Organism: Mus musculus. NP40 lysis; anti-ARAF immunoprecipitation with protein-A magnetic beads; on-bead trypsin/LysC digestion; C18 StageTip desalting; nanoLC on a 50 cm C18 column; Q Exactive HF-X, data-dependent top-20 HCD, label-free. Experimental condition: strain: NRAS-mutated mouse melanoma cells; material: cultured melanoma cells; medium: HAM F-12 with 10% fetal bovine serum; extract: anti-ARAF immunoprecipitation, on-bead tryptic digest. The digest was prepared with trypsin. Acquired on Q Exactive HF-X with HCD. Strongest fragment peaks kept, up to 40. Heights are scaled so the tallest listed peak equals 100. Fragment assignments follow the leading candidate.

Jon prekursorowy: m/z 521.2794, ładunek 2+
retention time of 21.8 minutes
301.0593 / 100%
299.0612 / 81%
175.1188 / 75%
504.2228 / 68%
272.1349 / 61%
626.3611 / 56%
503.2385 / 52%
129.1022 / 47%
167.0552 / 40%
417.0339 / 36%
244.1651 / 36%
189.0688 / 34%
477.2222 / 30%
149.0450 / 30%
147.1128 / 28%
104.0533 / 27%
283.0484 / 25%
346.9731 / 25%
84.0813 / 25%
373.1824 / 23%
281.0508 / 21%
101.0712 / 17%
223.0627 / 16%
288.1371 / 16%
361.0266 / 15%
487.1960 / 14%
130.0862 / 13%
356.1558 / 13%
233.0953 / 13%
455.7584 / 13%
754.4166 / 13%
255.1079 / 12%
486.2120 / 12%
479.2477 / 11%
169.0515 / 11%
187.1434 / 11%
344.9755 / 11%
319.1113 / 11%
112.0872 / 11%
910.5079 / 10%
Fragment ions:
mz,ion
147.1128,y1 +K
244.1651,y2 +P
626.3611,y5 +PRE
754.4166,y6 +Q
910.5079,y8 +GV
455.7584,y8(2+)
189.0688,b2 +MG
288.1371,b3 +V
129.1022,y1-H2O
130.0862,y1-NH3
84.0813,imm. K-NH3
101.0712,imm. Q
104.0533,imm. M
112.0872,imm. R-NH3
First choice: MGVQPREPK
Est. probability: 99%
Modifications: none
Precursor error: +0.5 ppm
Share of listed intensity explained: 30%
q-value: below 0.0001
Source protein: Tectonin beta-propeller repeat-containing protein 1 (Tecpr1, Q80VP0)
Residues: 1116-1124